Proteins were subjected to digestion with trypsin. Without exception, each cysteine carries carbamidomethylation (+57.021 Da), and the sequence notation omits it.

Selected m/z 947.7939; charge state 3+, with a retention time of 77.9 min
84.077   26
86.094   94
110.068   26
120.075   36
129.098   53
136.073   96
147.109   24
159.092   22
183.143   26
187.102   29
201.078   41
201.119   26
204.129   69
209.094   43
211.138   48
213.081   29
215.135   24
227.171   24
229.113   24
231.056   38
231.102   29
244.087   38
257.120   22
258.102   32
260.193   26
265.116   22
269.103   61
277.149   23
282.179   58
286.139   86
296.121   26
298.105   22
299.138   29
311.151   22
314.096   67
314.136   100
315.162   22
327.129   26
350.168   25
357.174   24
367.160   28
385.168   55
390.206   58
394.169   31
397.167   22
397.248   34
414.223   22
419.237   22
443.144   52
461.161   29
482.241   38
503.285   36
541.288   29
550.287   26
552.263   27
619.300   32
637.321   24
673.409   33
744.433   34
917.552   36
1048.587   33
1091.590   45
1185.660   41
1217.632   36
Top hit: DDTEYYLLSSDYVSVAEFAGQEVLK
P(correct): 0.90
Calculated mass: 2840.3280 Da | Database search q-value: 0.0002 | Observed mass: 2840.360 Da
Marked peaks:
84.077   26 unassigned
86.094   94 immonium L/I
110.068   26 unassigned
120.075   36 unassigned
129.098   53 unassigned
136.073   96 immonium Y
147.109   24 y1
159.092   22 unassigned
183.143   26 unassigned
187.102   29 unassigned
201.078   41 unassigned
201.119   26 unassigned
204.129   69 unassigned
209.094   43 unassigned
211.138   48 unassigned
213.081   29 unassigned
215.135   24 unassigned
227.171   24 unassigned
229.113   24 unassigned
231.056   38 b2
231.102   29 unassigned
244.087   38 unassigned
257.120   22 unassigned
258.102   32 unassigned
260.193   26 y2
265.116   22 unassigned
269.103   61 unassigned
277.149   23 unassigned
282.179   58 unassigned
286.139   86 unassigned
296.121   26 unassigned
298.105   22 unassigned
299.138   29 unassigned
311.151   22 unassigned
314.096   67 b3-18
314.136   100 unassigned
315.162   22 unassigned
327.129   26 unassigned
350.168   25 unassigned
357.174   24 unassigned
367.160   28 unassigned
385.168   55 unassigned
390.206   58 unassigned
394.169   31 internal TEY
397.167   22 unassigned
397.248   34 unassigned
414.223   22 unassigned
419.237   22 unassigned
443.144   52 b4-18
461.161   29 b4
482.241   38 unassigned
503.285   36 unassigned
541.288   29 unassigned
550.287   26 unassigned
552.263   27 unassigned
619.300   32 unassigned
637.321   24 unassigned
673.409   33 y6
744.433   34 y7
917.552   36 unassigned
1048.587   33 unassigned
1091.590   45 y10
1185.660   41 unassigned
1217.632   36 unassigned